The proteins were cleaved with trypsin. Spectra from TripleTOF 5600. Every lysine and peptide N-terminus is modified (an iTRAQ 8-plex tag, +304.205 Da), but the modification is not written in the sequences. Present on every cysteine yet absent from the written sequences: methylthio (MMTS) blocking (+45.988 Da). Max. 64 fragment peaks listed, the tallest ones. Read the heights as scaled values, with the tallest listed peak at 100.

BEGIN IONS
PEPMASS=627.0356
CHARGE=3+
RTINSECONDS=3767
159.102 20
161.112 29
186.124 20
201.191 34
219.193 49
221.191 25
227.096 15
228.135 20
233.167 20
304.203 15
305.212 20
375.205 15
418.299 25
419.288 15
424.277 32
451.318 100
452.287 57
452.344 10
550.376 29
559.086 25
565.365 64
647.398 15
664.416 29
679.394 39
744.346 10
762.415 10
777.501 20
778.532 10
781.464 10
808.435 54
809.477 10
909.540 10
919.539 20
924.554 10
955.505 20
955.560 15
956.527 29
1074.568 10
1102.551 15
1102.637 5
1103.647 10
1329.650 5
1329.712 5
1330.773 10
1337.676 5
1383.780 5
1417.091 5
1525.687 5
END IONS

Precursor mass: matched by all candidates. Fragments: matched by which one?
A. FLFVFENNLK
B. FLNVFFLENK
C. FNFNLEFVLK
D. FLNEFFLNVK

D

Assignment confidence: confident, 99%
Interpreted peaks: y1 = 451.318 | b2 = 565.365 | b1 = 452.287 | b4 = 808.435 | b3 = 679.394 | a1 = 424.277 | y2 = 550.376 | y3 = 664.416 | b5 = 955.505 | cleaved tag = 305.212 | y4 = 777.501 | y3-NH3 = 647.398 | b8 = 1329.712